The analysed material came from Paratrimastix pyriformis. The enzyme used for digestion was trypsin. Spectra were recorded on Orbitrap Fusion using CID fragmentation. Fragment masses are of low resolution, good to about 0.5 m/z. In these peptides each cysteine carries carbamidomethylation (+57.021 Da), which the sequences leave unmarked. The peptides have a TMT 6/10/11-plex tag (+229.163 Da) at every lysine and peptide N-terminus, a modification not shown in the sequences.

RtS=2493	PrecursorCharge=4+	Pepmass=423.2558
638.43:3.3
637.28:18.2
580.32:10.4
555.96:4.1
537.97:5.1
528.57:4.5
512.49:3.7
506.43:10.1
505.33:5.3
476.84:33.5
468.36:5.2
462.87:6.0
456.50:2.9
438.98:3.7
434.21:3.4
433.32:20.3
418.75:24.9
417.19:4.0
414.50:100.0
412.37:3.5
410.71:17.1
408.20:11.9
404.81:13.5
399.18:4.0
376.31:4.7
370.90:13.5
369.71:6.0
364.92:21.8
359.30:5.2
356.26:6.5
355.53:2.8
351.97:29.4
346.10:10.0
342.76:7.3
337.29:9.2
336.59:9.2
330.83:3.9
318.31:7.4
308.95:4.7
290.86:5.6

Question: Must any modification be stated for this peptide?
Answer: Nope.

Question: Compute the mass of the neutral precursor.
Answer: 1688.994 Da, obtained as 4 × (m/z − 1.00728).

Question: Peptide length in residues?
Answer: Peptide length = 10 residues.

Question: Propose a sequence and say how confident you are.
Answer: KGGNHTGFGK
Confidence: secure

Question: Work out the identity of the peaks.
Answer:
369.71	y5++
376.31	y1
408.20	b4++
418.75	prec-H2O++++
433.32	y2
434.21	y2 13C
476.84	b5++
580.32	y3
637.28	y4
638.43	y4 13C

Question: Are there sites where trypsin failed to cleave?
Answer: 1 skipped, after K1.

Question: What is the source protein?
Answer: Ribosomal protein L19 (PAPYR_10548, A0ABQ8U7J0), residues 2286 to 2295.

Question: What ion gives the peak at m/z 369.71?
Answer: m/z 369.71 corresponds to y5++, i.e. the last 5 residues (TGFGK), charge 2+.

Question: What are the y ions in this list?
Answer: y1, y2, y3, y4 and y5.